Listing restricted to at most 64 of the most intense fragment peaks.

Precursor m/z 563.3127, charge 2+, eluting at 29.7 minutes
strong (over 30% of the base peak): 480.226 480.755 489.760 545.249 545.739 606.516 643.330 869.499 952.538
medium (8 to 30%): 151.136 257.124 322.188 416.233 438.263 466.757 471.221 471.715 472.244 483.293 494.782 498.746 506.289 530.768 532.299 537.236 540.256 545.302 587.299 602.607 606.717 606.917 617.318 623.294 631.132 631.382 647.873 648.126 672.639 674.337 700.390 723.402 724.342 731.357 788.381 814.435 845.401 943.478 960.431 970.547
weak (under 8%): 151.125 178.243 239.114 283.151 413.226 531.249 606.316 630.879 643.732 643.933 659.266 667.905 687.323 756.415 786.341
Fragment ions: 643.330 -> b5; 952.538 -> b8-H2O; 869.499 -> b7; 970.547 -> b8; 483.293 -> y4; 257.124 -> y2; 239.114 -> y2-H2O; 756.415 -> b6
What it could be:
  GRWKDILTH [confident, 98%]
Modified residues: none; Chemical formula: C51H80N16O13; Backbone bonds with an ion: 4 of 8; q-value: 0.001; Protein match: Chromodomain-helicase-DNA-binding protein 6 (CHD6, Q8TD26); Organism: Homo sapiens; Measured neutral mass: 1124.611 Da

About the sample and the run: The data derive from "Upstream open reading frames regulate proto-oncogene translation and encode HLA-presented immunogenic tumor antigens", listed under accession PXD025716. Sample source (organism): Homo sapiens. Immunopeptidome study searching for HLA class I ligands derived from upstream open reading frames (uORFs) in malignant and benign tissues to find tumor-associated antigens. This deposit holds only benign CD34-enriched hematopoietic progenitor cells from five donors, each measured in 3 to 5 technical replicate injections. Recorded for this sample: material: CD34-enriched hematopoietic progenitor cells from mobilized blood; clinical group: benign (no hematological malignancy); extract: HLA class I peptides (W6/32 immunoaffinity); method: nano-LC-MS/MS, Orbitrap Fusion Lumos, CID, positive. No protease digestion was performed before the peptides were measured. Peptides were fragmented with CID.